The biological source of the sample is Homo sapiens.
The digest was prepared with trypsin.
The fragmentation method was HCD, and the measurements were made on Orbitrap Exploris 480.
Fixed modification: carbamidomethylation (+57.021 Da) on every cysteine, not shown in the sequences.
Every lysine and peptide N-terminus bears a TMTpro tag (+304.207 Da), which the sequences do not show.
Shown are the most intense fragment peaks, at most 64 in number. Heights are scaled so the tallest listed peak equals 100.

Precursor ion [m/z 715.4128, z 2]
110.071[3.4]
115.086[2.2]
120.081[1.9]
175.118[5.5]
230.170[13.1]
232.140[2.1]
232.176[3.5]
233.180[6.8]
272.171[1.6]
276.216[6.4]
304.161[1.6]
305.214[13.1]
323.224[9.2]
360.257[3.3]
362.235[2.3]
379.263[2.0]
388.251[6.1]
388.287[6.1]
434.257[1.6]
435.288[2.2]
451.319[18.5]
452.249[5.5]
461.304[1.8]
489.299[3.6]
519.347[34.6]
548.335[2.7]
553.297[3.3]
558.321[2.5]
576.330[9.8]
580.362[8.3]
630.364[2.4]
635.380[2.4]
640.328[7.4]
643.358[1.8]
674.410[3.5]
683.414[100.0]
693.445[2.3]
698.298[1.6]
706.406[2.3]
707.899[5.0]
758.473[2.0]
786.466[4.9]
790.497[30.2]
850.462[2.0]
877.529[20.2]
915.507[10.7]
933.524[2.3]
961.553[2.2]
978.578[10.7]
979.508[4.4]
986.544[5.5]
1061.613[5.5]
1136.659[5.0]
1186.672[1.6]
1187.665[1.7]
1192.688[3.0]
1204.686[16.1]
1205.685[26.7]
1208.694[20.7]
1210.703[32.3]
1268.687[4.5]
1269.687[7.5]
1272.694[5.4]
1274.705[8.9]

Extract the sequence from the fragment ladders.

From precursor m/z 715.4128 and charge 2+, the neutral mass comes to 1428.811 Da.

y fragments, read from the C-terminus, starting with one water and one proton (19.018):
y1 451.319: +432.301 = K(+304.21)
y2 580.362: +129.043 = E
y3 693.445: +113.083 = L/I
y4 790.497: +97.052 = P
y5 877.529: +87.032 = S
y6 978.578: +101.049 = T
How far from the last y ion to MH+? 451.24 = M(+15.99) with the terminal +304.21

The b ladder begins at 1.007 (a proton) and is read from the N-terminus:
b1 452.249: +451.242 = M(+15.99) with the terminal +304.21
b2 553.297: +101.048 = T
b3 640.328: +87.031 = S
b5 850.462: +210.134 = tentatively L/I + P, order unknown
b6 979.508: +129.046 = E
The last b ion falls 432.30 short of MH+ minus water, which corresponds to K(+304.21)

Calculated mass 1428.814 Da; matched peptide M(+15.99)TSPLEK. Note that the steps do not separate L from I.

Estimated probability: 99%
Labelled peaks: 305.21 -> whole tag, 451.32 -> y1, 452.25 -> b1, 489.30 -> b2-CH4SO, 553.30 -> b2, 576.33 -> b3-CH4SO, 580.36 -> y2, 640.33 -> b3, 683.41 -> prec-CH4SO^2, 693.45 -> y3, 706.41 -> prec-H2O^2, 786.47 -> b5-CH4SO, 790.50 -> y4, 850.46 -> b5, 877.53 -> y5, 915.51 -> b6-CH4SO, 961.55 -> y6-NH3, 978.58 -> y6, 979.51 -> b6